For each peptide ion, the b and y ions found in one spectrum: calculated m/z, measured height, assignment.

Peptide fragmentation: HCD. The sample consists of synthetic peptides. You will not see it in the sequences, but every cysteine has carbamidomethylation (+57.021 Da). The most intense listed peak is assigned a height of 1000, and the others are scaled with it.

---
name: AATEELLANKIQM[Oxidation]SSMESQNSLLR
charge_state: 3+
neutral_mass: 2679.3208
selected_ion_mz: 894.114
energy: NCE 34
masses: [143.081, 175.119, 244.129, 288.203, 373.172, 502.214, 615.298, 728.383, 1154.585, 1164.568]
heights: [44, 475, 177, 70, 490, 862, 499, 186, 171, 1000]
assignment: ["b2", "y1", "b3", "y2", "b4", "b5", "b6", "b7", "y20 2+", "y10"]

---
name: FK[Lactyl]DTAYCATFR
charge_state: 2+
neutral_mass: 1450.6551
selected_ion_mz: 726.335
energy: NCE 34
masses: [175.119, 322.187, 348.192, 423.235, 463.219, 479.702, 494.272, 564.266, 635.304]
heights: [658, 379, 1000, 306, 647, 75, 393, 71, 68]
assignment: ["y1", "y2", "b2", "y3", "b3", "b7 2+", "y4", "b4", "b5"]

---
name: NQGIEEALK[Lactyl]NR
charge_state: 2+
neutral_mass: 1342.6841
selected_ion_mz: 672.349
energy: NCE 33
masses: [175.119, 243.109, 289.162, 300.130, 413.214, 489.278, 542.257, 602.362, 673.399, 742.337, 802.442, 931.484, 1044.568, 1101.590]
heights: [111, 456, 117, 341, 33, 201, 11, 193, 323, 8, 386, 877, 198, 1000]
assignment: ["y1", "b2", "y2", "b3", "b4", "y3", "b5", "y4", "y5", "b7", "y6", "y7", "y8", "y9"]

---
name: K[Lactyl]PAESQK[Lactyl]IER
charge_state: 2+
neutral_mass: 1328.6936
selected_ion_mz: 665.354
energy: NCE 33
masses: [175.119, 298.176, 304.162, 369.213, 417.246, 498.256, 565.296, 578.298, 585.288, 617.362, 713.346, 745.420, 832.452, 961.495, 1032.532, 1129.585]
heights: [366, 137, 89, 253, 72, 67, 803, 286, 30, 97, 33, 98, 493, 462, 854, 1000]
assignment: ["y1", "b2", "y2", "b3", "y3", "b4", "y9 2+", "b9 2+", "b5", "y4", "b6", "y5", "y6", "y7", "y8", "y9"]

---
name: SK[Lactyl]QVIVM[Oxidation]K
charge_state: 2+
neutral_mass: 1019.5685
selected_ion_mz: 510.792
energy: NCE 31
masses: [147.113, 258.145, 288.155, 294.148, 367.217, 393.217, 416.214, 467.276, 506.301, 515.282, 605.369, 628.366, 727.435, 733.428, 874.470]
heights: [527, 191, 1000, 499, 38, 695, 359, 139, 239, 259, 514, 135, 5, 635, 21]
assignment: ["y1", "b4 2+", "b2", "y2", "y6 2+", "y3", "b3", "y7 2+", "y4", "b4", "y5", "b5", "b6", "y6", "b7"]

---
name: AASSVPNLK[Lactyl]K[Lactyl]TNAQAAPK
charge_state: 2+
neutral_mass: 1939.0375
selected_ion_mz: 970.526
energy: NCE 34
masses: [143.081, 147.113, 230.114, 244.166, 315.203, 317.146, 386.240, 416.214, 514.298, 585.336, 699.378, 762.923, 800.426, 940.510, 1000.542, 1200.658, 1313.742, 1427.785, 1524.838]
heights: [242, 189, 133, 648, 203, 188, 126, 69, 109, 63, 149, 326, 444, 77, 443, 339, 170, 90, 1000]
assignment: ["b2", "y1", "b3", "y2", "y3", "b4", "y4", "b5", "y5", "y6", "y7", "y13 2+", "y8", "b9", "y9", "y10", "y11", "y12", "y13"]

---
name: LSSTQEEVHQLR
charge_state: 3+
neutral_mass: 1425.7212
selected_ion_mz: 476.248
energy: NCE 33
masses: [175.119, 201.123, 277.164, 288.203, 326.698, 391.219, 416.262, 455.741, 519.770, 553.320, 570.294, 613.810, 652.389, 657.326, 781.432, 910.474, 1038.533, 1139.580]
heights: [344, 269, 166, 255, 96, 33, 480, 86, 73, 956, 229, 195, 527, 183, 655, 1000, 361, 70]
assignment: ["y1", "b2", "y4 2+", "y2", "y5 2+", "y6 2+", "y3", "y7 2+", "y8 2+", "y4", "y9 2+", "y10 2+", "y5", "y11 2+", "y6", "y7", "y8", "y9"]

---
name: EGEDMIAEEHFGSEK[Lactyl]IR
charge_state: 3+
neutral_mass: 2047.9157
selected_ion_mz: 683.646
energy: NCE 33
masses: [175.119, 187.071, 288.203, 316.114, 431.141, 488.319, 523.275, 562.181, 587.796, 617.362, 652.318, 687.836, 704.394, 744.378, 761.415, 809.898, 867.412, 908.484, 931.933, 960.444, 1045.542, 1174.585, 1303.628, 1374.665, 1487.749]
heights: [132, 103, 45, 23, 27, 83, 446, 17, 188, 47, 165, 1000, 113, 545, 890, 176, 170, 942, 31, 58, 296, 151, 93, 123, 12]
assignment: ["y1", "b2", "y2", "b3", "b4", "y3", "y8 2+", "b5", "y9 2+", "y4", "y10 2+", "y11 2+", "y5", "y12 2+", "y6", "y13 2+", "y14 2+", "y7", "y15 2+", "y16 2+", "y8", "y9", "y10", "y11", "y12"]

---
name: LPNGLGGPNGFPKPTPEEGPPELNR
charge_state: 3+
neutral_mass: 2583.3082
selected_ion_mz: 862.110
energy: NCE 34
masses: [175.119, 211.144, 325.187, 363.201, 382.208, 402.246, 569.280, 628.341, 668.331, 725.394, 780.904, 782.416, 911.458, 988.497, 1017.008, 1040.501, 1045.519, 1130.572, 1137.553, 1187.593, 1238.601, 1335.654, 1560.802]
heights: [778, 203, 95, 98, 309, 104, 444, 138, 123, 271, 336, 487, 212, 250, 136, 127, 407, 292, 966, 229, 189, 1000, 352]
assignment: ["y1", "b2", "b3", "y6 2+", "b4", "y3", "y10 2+", "y5", "y12 2+", "y6", "y14 2+", "y7", "y8", "y18 2+", "y19 2+", "y9", "y20 2+", "y22 2+", "y10", "y23 2+", "y11", "y12", "y14"]

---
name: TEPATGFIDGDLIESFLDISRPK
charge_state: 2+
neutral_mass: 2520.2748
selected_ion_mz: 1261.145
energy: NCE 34
masses: [147.113, 231.098, 244.166, 328.150, 399.187, 487.299, 600.383, 715.410, 975.562, 1062.594, 1146.099, 1191.637, 1417.805, 1532.832, 1589.853, 1704.880, 1817.964]
heights: [230, 572, 369, 424, 417, 458, 679, 233, 253, 593, 522, 1000, 645, 267, 786, 736, 359]
assignment: ["y1", "b2", "y2", "b3", "b4", "y4", "y5", "y6", "y8", "y9", "y21 2+", "y10", "y12", "y13", "y14", "y15", "y16"]

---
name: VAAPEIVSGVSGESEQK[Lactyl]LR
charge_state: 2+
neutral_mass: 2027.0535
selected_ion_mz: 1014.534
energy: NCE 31
masses: [171.113, 175.119, 242.150, 288.203, 339.203, 468.245, 488.319, 581.329, 616.378, 631.323, 674.839, 680.398, 745.420, 767.430, 824.451, 832.452, 845.436, 893.963, 923.520, 929.481, 961.495, 1010.552, 1018.516, 1067.573, 1105.548, 1196.616, 1204.617, 1261.638, 1283.648, 1348.670, 1447.739, 1560.823, 1740.865, 1786.918]
heights: [185, 396, 58, 137, 72, 176, 52, 461, 134, 17, 16, 133, 11, 40, 34, 147, 22, 755, 20, 64, 116, 18, 404, 5, 727, 23, 93, 455, 4, 1000, 508, 196, 19, 33]
assignment: ["b2", "y1", "b3", "y2", "b4", "b5", "y3", "b6", "y4", "y11 2+", "y12 2+", "b7", "y5", "b8", "b9", "y6", "y15 2+", "y16 2+", "b10", "y17 2+", "y7", "b11", "y8", "b12", "y9", "b13", "y10", "y11", "b14", "y12", "y13", "y14", "b17", "y16"]